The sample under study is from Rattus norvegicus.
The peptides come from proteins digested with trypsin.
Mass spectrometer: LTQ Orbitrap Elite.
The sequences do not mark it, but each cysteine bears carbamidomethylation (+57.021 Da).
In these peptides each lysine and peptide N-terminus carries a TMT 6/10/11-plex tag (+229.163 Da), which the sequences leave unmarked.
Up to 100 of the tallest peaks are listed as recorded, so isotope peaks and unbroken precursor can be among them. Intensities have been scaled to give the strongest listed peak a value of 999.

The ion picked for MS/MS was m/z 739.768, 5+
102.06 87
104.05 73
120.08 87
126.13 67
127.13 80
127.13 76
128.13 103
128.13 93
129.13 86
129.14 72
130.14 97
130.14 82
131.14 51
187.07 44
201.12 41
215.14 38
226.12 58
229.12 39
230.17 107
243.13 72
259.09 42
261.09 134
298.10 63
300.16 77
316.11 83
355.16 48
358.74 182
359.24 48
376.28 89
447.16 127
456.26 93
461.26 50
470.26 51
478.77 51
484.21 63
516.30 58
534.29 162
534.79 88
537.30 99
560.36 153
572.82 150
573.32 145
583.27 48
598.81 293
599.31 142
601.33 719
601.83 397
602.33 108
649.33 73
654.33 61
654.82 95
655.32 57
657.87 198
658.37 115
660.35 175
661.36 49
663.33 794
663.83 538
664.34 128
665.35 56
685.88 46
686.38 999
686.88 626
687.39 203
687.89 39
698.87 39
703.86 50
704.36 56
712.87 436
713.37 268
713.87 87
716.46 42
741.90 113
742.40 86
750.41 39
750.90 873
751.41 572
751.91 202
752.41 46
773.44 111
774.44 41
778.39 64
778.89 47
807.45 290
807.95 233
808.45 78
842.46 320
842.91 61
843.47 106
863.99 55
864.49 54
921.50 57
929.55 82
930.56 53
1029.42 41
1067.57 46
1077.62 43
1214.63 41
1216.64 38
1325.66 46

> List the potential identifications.
ASQGSLS[+79.9663]PQEEVMEADLLEGLGANQDRPSK
Confidence: high, 99%

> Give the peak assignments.
102.06 = immonium E, 104.05 = immonium M, 126.13 = reporter, 127.13 = reporter, 127.13 = reporter, 128.13 = reporter, 128.13 = reporter, 129.13 = reporter, 129.14 = reporter, 130.14 = reporter, 130.14 = reporter, 131.14 = reporter, 187.07 = internal-AD, 201.12 = internal-SL, 215.14 = internal-LE-CO, 226.12 = internal-PQ, 229.12 = internal-EV, 230.17 = tag ion, 243.13 = internal-LE, 259.09 = internal-EE, 261.09 = internal-ME, 298.10 = internal-EAD-H2O, 300.16 = internal-ADL, 316.11 = internal-EAD, 355.16 = internal-PQE, 358.74 = y4++, 359.24 = y4++ isotope, 376.28 = y1, 447.16 = internal-MEAD, 484.21 = internal-PQEE, 516.30 = b3, 537.30 = y7++, 560.36 = y3, 572.82 = y8++, 573.32 = y8++ isotope, 583.27 = internal-PQEEV, 601.33 = y9++, 601.83 = y9++ isotope, 602.33 = y9++ 2nd isotope, 657.87 = y10++, 658.37 = y10++ isotope, 660.35 = b5, 661.36 = b5 isotope, 686.38 = y11++, 686.88 = y11++ isotope, 687.39 = y11++ 2nd isotope, 687.89 = y11++ 3rd isotope, 716.46 = y4, 741.90 = y12-H2O++, 742.40 = y12-H2O++ isotope, 750.90 = y12++, 751.41 = y12++ isotope, 751.91 = y12++ 2nd isotope, 752.41 = y12++ 3rd isotope, 773.44 = b6, 774.44 = b6 isotope, 807.45 = y13++, 807.95 = y13++ isotope, 808.45 = y13++ 2nd isotope, 842.46 = b7-H3PO4, 843.47 = b7-H3PO4 isotope, 863.99 = y14++, 864.49 = y14++ isotope, 921.50 = y15++, 1067.57 = b9-H3PO4, 1325.66 = b11-H3PO4